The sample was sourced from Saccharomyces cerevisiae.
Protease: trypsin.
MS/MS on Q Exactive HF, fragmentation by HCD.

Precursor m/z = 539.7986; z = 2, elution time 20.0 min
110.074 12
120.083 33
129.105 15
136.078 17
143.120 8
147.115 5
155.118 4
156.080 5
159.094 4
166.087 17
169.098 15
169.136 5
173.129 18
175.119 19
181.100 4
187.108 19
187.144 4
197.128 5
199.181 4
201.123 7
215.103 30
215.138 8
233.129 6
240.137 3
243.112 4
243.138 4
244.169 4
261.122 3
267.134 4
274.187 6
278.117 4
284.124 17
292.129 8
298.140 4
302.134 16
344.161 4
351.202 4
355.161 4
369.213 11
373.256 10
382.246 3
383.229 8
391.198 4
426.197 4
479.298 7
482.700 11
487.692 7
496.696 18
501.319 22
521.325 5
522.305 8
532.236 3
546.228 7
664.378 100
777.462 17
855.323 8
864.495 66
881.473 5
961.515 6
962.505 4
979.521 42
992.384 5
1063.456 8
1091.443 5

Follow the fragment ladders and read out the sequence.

Neutral precursor mass: 1077.583 Da, from m/z 539.7986 at charge 2+.

From a start of water plus a proton (19.018), the y ions read from the C-terminal end:
y1 175.119: +156.101 = R
y2 274.187: +99.068 = V
y3 373.256: +99.069 = V
y4 501.319: +128.063 = Q
y5 664.378: +163.059 = Y
y6 777.462: +113.084 = L/I
y7 864.495: +87.033 = S
y8 979.521: +115.026 = D
From the last y ion up to MH+: 99.07 = V

Reading the b ions from the N-terminus, with a proton (1.007) as the start:
b2 215.103: +214.096 = maybe D + V; order not shown
b3 302.134: +87.031 = S

The peptide that matches is VDSIYQVVR, with a calculated mass of 1077.582 Da. Telling L from I takes more than these masses.

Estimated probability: 99%
Fragment ions:
| m/z | ion |
|---|---|
| 136.078 | immonium Y |
| 173.129 | internal SI-CO |
| 175.119 | y1 |
| 187.108 | a2 |
| 201.123 | internal SI |
| 215.103 | b2 |
| 274.187 | y2 |
| 284.124 | b3-H2O |
| 292.129 | internal YQ |
| 302.134 | b3 |
| 373.256 | y3 |
| 391.198 | internal YQV |
| 501.319 | y4 |
| 664.378 | y5 |
| 777.462 | y6 |
| 864.495 | y7 |
| 961.515 | y8-H2O |
| 979.521 | y8 |